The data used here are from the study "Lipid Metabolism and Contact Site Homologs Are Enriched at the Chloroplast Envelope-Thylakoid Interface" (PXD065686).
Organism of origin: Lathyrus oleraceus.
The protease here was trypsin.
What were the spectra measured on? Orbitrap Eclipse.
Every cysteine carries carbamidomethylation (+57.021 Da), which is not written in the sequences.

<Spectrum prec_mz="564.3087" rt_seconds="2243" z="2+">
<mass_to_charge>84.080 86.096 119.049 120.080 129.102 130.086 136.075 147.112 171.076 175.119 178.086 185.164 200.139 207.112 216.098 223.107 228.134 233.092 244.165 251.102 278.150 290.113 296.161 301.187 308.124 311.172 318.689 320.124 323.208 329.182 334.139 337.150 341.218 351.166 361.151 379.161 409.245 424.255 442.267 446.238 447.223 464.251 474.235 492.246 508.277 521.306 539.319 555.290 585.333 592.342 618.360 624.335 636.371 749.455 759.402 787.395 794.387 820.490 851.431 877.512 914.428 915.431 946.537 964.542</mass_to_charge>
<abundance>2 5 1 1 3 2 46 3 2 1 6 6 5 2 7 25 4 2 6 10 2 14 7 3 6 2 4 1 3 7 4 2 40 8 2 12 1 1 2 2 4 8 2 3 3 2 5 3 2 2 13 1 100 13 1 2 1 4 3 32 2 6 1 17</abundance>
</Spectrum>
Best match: YSGALPPTPPK (0.99)
Elemental formula: C53H82N12O15
Calculated monoisotopic mass: 1126.6023 Da
Cleavages seen: 10 of 10
From protein: Rieske domain-containing protein (KIW84_071846, A0A9D4VJC8)
Location: 434-444
Protein's organism: Pisum sativum
Precursor neutral mass: 1126.603 Da
Order not fixed by the main ion series: none
Fragment ions:
84.080,K-NH3 immonium
86.096,L/I immonium
129.102,y1-H2O
130.086,y1-NH3
136.075,Y immonium
147.112,y1
216.098,int SGA
223.107,a2
233.092,b2-H2O
244.165,y2
251.102,b2
278.150,int PPT-H2O
290.113,b3-H2O
296.161,int PPT
308.124,b3
318.689,y6++
323.208,y3-H2O
329.182,int SGAL
341.218,y3
351.166,a4
361.151,b4-H2O
379.161,b4
409.245,int LPPT
424.255,y4-H2O
442.267,y4
464.251,a5
474.235,b5-H2O
492.246,b5
521.306,y5-H2O
539.319,y5
618.360,y6-H2O
636.371,y6
749.455,y7
759.402,a8
787.395,b8
820.490,y8
877.512,y9
946.537,y10-H2O
964.542,y10